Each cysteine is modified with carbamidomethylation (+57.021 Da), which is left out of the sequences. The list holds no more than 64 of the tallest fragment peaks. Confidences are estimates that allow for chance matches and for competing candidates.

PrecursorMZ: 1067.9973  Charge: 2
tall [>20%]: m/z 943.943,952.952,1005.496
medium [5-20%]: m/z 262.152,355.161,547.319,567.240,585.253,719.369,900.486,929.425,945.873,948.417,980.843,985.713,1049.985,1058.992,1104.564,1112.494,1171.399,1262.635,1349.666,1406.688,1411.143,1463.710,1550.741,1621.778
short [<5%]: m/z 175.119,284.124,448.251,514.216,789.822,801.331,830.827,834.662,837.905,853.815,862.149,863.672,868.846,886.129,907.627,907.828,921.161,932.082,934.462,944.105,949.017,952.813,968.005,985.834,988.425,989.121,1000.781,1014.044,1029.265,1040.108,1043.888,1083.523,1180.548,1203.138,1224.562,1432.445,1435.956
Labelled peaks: [(175.119, "y1 +R"), (262.152, "y2 +S"), (448.251, "y4 +SV"), (547.319, "y5 +V"), (719.369, "y7 +GD"), (934.462, "y10 +SGA"), (1005.496, "y11 +A"), (1104.564, "y12 +V"), (1262.635, "y14 +GT"), (1349.666, "y15 +S"), (1406.688, "y16 +G"), (1463.710, "y17 +G"), (1550.741, "y18 +S"), (1621.778, "y19 +A"), (952.952, "y22^2+ +PDA"), (514.216, "b5"), (585.253, "b6 +A"), (837.905, "y20-H2O^2+"), (943.943, "y22-H2O^2+"), (567.240, "b6-H2O"), (1112.494, "b13-H2O"), (1058.992, "p-H2O^2+"), (284.124, "int. PDA"), (355.161, "int. PDAA")]
Potential peptides: {"TEPDAASGGSGTVASGAGDVSVSR": "high"}
Theoretical neutral mass: 2133.9774 Da; Intensity explained: 62%; Bond coverage: 15 of 23; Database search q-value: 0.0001; From protein: Chorein N-terminal domain-containing protein (TGME49_291180, S8F0C5); Position in protein: 2872-2895; Observed mass: 2133.980 Da; Order taken from the database: T1-E2, P3-A5, G11-T12, S15-A17, G18-D19, S21-V22

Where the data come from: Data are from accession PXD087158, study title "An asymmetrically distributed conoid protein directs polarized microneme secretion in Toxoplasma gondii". The sample was sourced from Toxoplasma gondii ME49. Sample details: extract: streptavidin enrichment of biotinylated proteins, in-gel tryptic digest. Proteins were subjected to digestion with trypsin.